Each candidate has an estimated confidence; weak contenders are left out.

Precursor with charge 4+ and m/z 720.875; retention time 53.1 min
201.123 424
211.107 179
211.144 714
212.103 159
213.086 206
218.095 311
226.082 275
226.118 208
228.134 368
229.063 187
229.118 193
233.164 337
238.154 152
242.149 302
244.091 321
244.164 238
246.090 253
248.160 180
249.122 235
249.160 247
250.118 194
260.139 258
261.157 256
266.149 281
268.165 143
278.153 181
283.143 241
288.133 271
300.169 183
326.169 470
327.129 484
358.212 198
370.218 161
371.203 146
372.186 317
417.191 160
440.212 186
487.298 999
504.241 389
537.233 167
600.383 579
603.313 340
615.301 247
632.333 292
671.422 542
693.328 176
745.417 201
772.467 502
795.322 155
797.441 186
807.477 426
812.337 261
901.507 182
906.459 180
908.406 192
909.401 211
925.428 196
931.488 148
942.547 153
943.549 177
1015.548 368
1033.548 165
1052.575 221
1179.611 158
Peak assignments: y2 +NK 261.157; y4 +DQ 504.241; y5 +K 632.333; y6 +L 745.417; y7 +W 931.488; y9 +FT 1179.611; b2 +NM 246.090; b5 +NVR 615.301; y3-H2O 371.203; y3-NH3 372.186; b2-NH3 229.063; a2 218.095
Putative peptide: NMNVRPLLNYFEPLFTWLKDQNK (high, 90%)
Formula: C134H202N34O35S
Monoisotopic mass: 2879.4793 Da
Intensity explained: 17%

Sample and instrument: This one is from Homo sapiens. The proteins had been digested by trypsin. The technique used to fragment the peptides was HCD.